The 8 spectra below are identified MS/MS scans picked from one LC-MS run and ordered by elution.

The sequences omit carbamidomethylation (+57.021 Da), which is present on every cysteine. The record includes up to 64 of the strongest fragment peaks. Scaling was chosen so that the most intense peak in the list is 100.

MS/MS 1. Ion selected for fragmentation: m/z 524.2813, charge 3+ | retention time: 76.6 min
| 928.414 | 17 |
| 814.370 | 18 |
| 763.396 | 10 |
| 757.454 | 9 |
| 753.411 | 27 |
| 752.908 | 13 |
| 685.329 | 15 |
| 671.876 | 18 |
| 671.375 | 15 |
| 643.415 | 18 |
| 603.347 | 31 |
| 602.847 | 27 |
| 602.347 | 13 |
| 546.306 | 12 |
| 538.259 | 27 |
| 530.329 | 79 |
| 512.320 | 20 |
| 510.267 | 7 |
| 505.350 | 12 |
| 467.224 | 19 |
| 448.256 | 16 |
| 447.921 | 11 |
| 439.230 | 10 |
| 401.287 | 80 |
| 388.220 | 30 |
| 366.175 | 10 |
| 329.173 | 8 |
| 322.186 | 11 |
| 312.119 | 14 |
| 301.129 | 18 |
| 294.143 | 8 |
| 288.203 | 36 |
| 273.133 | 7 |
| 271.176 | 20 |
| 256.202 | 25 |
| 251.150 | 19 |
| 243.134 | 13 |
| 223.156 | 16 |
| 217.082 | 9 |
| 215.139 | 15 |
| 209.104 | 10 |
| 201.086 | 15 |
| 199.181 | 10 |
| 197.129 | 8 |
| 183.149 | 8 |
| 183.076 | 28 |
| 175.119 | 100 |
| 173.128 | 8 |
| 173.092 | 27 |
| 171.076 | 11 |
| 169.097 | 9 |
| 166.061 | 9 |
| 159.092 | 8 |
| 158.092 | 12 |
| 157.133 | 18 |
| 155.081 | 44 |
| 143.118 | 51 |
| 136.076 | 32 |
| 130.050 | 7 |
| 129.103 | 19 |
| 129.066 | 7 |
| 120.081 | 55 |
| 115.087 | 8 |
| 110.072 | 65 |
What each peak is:
175.12	y_1+ +R
288.20	y_2+ +I
401.29	y_3+ +I
530.33	y_4+ +E
643.42	y_5+ +L
757.45	y_6+ +N
217.08	b_2+ +TD
467.22	b_4+ +LH
538.26	b_5+ +A
685.33	b_6+ +F
814.37	b_7+ +E
928.41	b_8+ +N
158.09	y_1-NH3+
271.18	y_2-NH3+
512.32	y_4-H2O+
439.23	a_4+
510.27	a_5+
209.10	internal HA
215.14	internal LE-CO
223.16	internal LH-CO
243.13	internal LE
251.15	internal LH
322.19	internal LHA
366.18	internal DLH
110.07	imm H
120.08	imm F
Top hit: TDLHAFENLEIIR
Match confidence: 0.99
Mass error: +4.4 ppm; Backbone bonds with an ion: 10 of 12; Organism: Homo sapiens

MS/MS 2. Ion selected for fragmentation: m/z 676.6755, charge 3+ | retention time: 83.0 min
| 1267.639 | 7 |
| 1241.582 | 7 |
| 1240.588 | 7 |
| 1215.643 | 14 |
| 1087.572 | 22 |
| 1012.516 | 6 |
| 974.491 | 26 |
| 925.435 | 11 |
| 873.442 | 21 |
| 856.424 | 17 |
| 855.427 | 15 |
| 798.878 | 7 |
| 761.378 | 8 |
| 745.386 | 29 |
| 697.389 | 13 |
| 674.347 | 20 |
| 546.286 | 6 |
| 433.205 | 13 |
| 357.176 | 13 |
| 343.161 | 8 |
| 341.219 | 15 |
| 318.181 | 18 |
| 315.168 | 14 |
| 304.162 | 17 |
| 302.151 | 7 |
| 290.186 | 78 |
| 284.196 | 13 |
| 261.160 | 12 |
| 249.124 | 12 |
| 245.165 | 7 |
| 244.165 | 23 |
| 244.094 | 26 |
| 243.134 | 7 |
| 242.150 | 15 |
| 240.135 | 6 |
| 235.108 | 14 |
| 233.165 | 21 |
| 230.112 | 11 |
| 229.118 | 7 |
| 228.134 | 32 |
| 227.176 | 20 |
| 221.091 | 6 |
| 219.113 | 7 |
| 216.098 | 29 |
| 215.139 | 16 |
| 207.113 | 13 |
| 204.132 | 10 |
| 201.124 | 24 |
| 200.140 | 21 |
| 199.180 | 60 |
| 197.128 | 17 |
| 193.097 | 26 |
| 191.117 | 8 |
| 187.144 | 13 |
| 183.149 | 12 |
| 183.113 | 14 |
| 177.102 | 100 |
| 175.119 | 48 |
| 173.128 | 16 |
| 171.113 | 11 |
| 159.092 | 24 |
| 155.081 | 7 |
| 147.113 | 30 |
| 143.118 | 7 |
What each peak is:
147.11	y_1+ +K
204.13	y_2+ +G
229.12	b_2+ +VE
974.49	b_8+
1087.57	b_9+ +L
798.88	b_13++
855.43	b_14++ +L
201.12	a_2+
Top hit: VEEALREFLYCVSLDGK
Match confidence: 0.90
Mass error: +0.6 ppm; Backbone bonds with an ion: 7 of 16; Organism: Homo sapiens

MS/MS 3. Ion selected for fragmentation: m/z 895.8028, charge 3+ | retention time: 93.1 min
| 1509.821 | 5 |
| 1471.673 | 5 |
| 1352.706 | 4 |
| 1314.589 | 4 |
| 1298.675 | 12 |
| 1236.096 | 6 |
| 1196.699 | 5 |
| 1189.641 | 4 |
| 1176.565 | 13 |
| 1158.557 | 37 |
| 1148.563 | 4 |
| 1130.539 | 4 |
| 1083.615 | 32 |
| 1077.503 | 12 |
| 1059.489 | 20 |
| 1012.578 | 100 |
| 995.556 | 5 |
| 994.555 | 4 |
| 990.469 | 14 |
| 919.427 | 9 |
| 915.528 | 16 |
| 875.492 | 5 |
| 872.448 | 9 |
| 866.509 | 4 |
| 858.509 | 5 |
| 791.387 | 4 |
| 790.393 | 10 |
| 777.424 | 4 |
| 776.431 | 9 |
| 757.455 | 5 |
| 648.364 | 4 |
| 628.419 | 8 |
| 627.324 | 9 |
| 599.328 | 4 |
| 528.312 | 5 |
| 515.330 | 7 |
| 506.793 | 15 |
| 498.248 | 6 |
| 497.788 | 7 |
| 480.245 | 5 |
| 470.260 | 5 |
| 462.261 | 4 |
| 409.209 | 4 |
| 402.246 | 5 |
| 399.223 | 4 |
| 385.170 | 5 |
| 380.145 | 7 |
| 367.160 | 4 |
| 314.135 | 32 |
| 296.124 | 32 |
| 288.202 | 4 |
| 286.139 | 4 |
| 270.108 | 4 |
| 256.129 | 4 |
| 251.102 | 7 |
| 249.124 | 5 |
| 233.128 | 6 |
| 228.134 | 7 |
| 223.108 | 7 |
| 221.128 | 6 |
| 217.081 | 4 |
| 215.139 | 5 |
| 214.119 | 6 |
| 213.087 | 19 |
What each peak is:
402.25	y_3+ +QVR
515.33	y_4+ +L
628.42	y_5+ +L
757.46	y_6+ +E
858.51	y_7+ +T
915.53	y_8+ +G
1012.58	y_9+ +P
506.79	y_9++
1083.62	y_10+ +A
1196.70	y_11+ +I
1509.82	y_14+ +PDT
249.12	b_2+ +FT
627.32	b_5+ +QLH
790.39	b_6+ +Y
919.43	b_7+ +E
990.47	b_8+ +A
1077.50	b_9+ +S
1176.57	b_10+ +V
995.56	y_9-NH3+
497.79	y_9-H2O++
1059.49	b_9-H2O+
1158.56	b_10-H2O+
1471.67	b_13-H2O+
221.13	a_2+
599.33	a_5+
213.09	internal PD
215.14	internal TI
217.08	internal DT
228.13	internal QV
256.13	internal PGT
296.12	internal PDT-H2O
314.14	internal PDT
385.17	internal PGTE
Top hit: FTQLHYEASVPDTIAPGTELLQVR
Match confidence: 0.99
Mass error: +2.1 ppm; Backbone bonds with an ion: 16 of 23; Organism: Homo sapiens

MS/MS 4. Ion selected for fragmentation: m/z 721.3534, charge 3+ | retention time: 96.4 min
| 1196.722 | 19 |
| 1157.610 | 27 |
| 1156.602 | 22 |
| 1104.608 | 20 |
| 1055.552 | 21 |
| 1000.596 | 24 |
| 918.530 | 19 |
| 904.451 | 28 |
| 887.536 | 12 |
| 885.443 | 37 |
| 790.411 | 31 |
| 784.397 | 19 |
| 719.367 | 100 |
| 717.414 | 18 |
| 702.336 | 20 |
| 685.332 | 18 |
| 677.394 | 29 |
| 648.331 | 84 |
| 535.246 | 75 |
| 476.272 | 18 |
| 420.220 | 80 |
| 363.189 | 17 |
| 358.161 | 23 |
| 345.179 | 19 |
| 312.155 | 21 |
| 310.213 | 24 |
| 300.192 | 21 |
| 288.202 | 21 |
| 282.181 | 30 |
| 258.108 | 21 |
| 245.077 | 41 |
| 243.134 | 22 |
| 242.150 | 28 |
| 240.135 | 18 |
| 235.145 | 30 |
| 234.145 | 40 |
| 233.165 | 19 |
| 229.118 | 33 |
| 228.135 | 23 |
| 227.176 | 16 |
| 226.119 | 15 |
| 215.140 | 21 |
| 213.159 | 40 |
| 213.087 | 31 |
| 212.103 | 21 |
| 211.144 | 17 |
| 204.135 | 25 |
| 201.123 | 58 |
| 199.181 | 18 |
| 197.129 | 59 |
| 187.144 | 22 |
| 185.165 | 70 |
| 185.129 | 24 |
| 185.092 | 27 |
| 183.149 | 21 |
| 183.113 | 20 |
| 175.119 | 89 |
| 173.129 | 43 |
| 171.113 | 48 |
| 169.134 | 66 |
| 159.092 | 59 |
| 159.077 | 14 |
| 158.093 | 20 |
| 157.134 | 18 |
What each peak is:
175.12	y_1+ +R
420.22	y_4+ +SAS
535.25	y_5+ +D
648.33	y_6+ +L
719.37	y_7+ +A
790.41	y_8+ +A
904.45	y_9+ +N
213.16	b_2+ +VI
300.19	b_3+ +S
158.09	y_1-NH3+
702.34	y_7-NH3+
282.18	b_3-H2O+
185.17	a_2+
358.16	internal LDE
Top hit: VISLQECLDEANAALDSASR
Match confidence: 0.90
Mass error: +2.9 ppm; Backbone bonds with an ion: 9 of 19; Organism: Homo sapiens

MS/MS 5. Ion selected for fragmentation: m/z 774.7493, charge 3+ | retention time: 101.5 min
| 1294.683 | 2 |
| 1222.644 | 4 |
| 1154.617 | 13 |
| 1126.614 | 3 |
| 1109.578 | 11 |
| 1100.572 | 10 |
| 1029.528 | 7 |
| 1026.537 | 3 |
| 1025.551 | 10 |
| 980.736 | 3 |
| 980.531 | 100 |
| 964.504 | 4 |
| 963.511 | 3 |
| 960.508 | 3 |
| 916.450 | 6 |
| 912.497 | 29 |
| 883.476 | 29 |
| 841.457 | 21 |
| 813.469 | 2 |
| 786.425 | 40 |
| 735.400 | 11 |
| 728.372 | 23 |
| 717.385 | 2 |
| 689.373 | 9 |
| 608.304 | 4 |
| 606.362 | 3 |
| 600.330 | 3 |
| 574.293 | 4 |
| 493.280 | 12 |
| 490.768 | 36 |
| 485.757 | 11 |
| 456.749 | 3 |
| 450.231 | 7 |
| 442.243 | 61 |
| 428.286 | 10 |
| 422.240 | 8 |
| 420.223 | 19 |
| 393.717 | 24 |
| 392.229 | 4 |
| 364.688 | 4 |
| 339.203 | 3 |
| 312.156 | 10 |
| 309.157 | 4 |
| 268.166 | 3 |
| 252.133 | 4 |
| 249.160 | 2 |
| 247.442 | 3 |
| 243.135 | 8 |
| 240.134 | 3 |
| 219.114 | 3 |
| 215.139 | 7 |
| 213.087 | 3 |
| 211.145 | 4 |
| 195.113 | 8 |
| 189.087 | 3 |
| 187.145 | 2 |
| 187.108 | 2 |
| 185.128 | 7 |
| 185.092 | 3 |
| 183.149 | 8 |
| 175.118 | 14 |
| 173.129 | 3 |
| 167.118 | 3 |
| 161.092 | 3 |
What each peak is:
175.12	y_1+ +R
689.37	y_6+
786.43	y_7+ +P
393.72	y_7++
883.48	y_8+ +P
442.24	y_8++
980.53	y_9+ +P
490.77	y_9++
1109.58	y_10+ +E
189.09	b_2+ +TS
608.30	b_7+
916.45	b_11+
1029.53	b_12+ +L
1100.57	b_13+ +A
963.51	y_9-NH3+
161.09	a_2+
167.12	internal PP-CO
185.09	internal SP
185.13	internal LA
195.11	internal PP
215.14	internal LE-CO
243.14	internal LE
252.13	internal PPG
268.17	internal PGL
309.16	internal PGPG
339.20	internal PGLA
420.22	internal PPGPA
422.24	internal PGPGL
493.28	internal PGPGLA
Top hit: TSPPGPAPGPGLALEPPPGLASWR
Match confidence: 0.90
Mass error: +4.0 ppm; Backbone bonds with an ion: 11 of 23; Organism: Homo sapiens

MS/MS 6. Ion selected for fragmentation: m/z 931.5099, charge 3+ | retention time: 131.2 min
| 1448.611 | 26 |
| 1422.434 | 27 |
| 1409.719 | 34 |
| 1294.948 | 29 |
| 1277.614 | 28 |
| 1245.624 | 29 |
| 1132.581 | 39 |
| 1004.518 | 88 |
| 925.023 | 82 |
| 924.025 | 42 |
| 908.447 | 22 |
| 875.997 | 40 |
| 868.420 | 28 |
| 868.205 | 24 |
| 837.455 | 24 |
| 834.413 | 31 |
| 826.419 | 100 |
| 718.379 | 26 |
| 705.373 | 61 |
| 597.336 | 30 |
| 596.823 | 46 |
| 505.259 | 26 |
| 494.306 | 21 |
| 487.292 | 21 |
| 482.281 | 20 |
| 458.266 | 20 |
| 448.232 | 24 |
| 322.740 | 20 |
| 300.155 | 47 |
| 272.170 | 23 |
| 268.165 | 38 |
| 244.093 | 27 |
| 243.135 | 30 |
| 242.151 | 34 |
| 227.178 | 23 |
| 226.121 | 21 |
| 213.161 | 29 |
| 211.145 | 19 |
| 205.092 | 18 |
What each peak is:
448.23	y_3+ +CIR
505.26	y_4+ +G
705.37	y_6+ +SL
834.41	y_7+ +E
1004.52	y_9+ +GL
1132.58	y_10+ +Q
826.42	b_7+
596.82	b_11++
268.17	internal PVA
300.16	internal GLE
Top hit: HYQGVLQPVAVLELLQGLESLGCIR
Match confidence: 0.90
Mass error: +0.9 ppm; Backbone bonds with an ion: 8 of 24; Organism: Homo sapiens

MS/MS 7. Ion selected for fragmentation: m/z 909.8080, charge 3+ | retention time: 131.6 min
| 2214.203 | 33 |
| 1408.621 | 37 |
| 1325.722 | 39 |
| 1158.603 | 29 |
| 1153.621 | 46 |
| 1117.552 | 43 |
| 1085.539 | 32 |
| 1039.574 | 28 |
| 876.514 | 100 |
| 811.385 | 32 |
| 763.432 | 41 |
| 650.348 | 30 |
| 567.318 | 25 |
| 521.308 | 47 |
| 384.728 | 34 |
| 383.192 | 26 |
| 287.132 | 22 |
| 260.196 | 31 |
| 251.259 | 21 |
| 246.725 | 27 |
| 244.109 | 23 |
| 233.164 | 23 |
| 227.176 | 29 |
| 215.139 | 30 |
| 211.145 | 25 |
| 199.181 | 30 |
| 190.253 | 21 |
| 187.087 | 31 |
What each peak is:
260.20	y_2+ +IK
521.31	y_4+ +NF
650.35	y_5+ +E
763.43	y_6+ +L
876.51	y_7+ +L
1039.57	y_8+ +Y
1153.62	y_9+ +N
1325.72	y_11+ +TA
227.18	b_2+ +IL
1117.55	b_11+
199.18	a_2+
244.11	internal GW
Top hit: ILSGQEEGVFGWVTANYLLENFIK
Match confidence: 0.90
Mass error: +2.4 ppm; Backbone bonds with an ion: 10 of 23; Organism: Homo sapiens

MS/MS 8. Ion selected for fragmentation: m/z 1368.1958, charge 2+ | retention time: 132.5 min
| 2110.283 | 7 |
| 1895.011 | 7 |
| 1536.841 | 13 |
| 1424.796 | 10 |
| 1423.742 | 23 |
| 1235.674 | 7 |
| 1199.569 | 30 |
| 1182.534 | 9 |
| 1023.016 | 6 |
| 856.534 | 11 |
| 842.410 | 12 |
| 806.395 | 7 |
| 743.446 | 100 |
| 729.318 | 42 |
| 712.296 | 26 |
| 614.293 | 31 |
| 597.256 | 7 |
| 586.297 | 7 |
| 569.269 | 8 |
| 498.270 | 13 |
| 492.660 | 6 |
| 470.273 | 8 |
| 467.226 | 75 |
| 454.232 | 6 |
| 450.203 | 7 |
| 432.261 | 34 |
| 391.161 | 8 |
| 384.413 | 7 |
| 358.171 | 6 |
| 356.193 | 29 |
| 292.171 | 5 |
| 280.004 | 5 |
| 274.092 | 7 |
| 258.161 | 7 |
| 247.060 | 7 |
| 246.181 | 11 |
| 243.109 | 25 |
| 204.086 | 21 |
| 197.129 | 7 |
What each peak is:
246.18	y_2+ +VK
432.26	y_3+ +W
743.45	y_6+ +PTL
856.53	y_7+ +L
1235.67	y_10+ +SEY
1423.74	y_12+ +TS
1536.84	y_13+ +I
467.23	b_4+
614.29	b_5+ +F
729.32	b_6+ +D
842.41	b_7+ +L
1199.57	b_11+
450.20	b_4-NH3+
597.26	b_5-NH3+
712.30	b_6-NH3+
1182.53	b_11-NH3+
197.13	a_2+
586.30	a_5+
243.11	internal NQ
356.19	internal INQ
358.17	internal SGNV
391.16	internal QFD
498.27	internal PTLW
Top hit: (-17.03)-QINQFDLSGNVITSSEYLPTLWVK
Match confidence: 0.90
Mass error: -3.1 ppm; Backbone bonds with an ion: 11 of 23

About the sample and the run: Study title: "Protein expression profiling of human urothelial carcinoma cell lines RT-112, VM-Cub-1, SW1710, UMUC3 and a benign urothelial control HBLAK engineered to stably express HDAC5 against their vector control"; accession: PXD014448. Sample species: Homo sapiens. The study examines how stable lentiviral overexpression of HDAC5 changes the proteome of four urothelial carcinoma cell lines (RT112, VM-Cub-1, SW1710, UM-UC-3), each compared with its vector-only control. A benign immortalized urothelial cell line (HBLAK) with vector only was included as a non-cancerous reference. Sample conditions: strain: HBLAK; material: cultured cells; genotype: empty vector control; health: benign urothelial; medium: CnT-Prime epithelial culture medium. Cleavage enzyme: trypsin. Instrument = Q Exactive; fragmentation = HCD.